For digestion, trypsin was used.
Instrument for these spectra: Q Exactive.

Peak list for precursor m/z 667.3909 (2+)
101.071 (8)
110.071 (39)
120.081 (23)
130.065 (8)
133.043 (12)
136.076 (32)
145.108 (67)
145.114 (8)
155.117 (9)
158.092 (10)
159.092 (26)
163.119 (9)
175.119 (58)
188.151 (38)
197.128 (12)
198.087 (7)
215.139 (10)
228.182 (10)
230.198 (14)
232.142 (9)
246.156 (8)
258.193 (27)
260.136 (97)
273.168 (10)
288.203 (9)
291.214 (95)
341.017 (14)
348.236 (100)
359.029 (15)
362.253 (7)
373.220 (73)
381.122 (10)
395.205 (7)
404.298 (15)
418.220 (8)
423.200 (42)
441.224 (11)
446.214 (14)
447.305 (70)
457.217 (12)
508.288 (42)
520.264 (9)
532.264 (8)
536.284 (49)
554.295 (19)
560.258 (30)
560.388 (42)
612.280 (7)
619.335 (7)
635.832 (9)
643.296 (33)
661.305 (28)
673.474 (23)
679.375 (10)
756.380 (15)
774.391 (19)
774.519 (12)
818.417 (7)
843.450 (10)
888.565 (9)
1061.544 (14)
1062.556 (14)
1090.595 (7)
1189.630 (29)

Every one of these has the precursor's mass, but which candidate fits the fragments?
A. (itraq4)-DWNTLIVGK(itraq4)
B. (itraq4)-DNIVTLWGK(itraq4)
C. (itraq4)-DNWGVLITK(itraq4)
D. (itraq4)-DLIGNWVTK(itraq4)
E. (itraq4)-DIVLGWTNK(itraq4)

Choice A, (itraq4)-DWNTLIVGK(itraq4). In terms of matched b and y ions, the counts are 12 for A, 3 for B, 4 for C, 4 for D and 3 for E.

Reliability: confident
Annotation: 348.236 y2; 260.136 b1; 291.214 y1; 447.305 y3; 145.108 cleaved tag; 560.388 y4; 643.296 b4-H2O; 560.258 b3; 661.305 b4; 159.092 imm W; 673.474 y5; 774.391 b5; 756.380 b5-H2O; 446.214 b2; 197.128 internal-TL-H2O; 774.519 y6; 215.139 internal-TL; 232.142 a1; 888.565 y7; 532.264 a3; 418.220 a2